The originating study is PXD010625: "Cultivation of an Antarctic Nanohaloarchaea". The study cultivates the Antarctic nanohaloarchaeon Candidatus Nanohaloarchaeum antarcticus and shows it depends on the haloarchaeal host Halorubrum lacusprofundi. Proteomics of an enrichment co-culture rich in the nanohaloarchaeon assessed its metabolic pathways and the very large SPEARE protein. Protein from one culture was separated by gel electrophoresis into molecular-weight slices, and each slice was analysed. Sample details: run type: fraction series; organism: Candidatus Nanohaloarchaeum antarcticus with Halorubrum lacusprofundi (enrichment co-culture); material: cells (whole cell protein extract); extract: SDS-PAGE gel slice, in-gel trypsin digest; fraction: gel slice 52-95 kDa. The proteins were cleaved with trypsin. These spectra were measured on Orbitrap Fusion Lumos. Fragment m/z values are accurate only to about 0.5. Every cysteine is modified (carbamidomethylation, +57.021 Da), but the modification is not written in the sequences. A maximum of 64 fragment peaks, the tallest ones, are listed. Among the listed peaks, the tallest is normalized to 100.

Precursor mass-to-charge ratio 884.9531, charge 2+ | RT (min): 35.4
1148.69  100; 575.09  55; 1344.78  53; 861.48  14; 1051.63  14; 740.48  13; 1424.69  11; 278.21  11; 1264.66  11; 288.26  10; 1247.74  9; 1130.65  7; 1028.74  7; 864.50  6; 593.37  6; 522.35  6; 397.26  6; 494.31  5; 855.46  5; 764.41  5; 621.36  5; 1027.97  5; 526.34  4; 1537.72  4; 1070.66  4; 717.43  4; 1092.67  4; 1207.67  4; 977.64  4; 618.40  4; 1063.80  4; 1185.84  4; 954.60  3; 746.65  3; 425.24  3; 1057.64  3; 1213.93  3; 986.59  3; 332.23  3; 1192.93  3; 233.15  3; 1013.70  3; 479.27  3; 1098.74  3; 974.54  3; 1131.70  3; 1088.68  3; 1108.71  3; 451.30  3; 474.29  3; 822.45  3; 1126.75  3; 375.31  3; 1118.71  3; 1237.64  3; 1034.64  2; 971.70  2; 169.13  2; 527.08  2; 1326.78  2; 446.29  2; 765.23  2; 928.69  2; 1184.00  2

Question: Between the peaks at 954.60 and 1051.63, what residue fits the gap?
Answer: A gap of 97.03 fits proline (P), residue mass 97.05.

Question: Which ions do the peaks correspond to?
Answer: {"288.26": "y2+ +LR", "740.48": "y6+", "855.46": "y7+ +D", "954.60": "y8+ +V", "1051.63": "y9+ +P", "526.34": "y9++", "1148.69": "y10+ +P", "575.09": "y10++", "1247.74": "y11+ +V", "1344.78": "y12+ +P", "746.65": "y13++ +F", "278.21": "b3+ +GGY", "425.24": "b4+ +F", "621.36": "b6+ +PV", "1034.64": "y9-NH3+", "1130.65": "y10-H2O+", "1326.78": "y12-H2O+", "397.26": "a4+", "494.31": "a5+", "593.37": "a6+", "1088.68": "a11+"}

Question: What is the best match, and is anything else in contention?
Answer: GGYFPVPPVDSLHDLR, secure

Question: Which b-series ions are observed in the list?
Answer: b3, b4 and b6.

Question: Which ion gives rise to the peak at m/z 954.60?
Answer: The signal at m/z 954.60 is annotated y8+: the last 8 residues (VDSLHDLR), charge 1+.

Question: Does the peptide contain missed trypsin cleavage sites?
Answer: Zero missed sites.

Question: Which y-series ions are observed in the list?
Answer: y2, y6, y7, y8, y9, y10, y11, y12 and y13.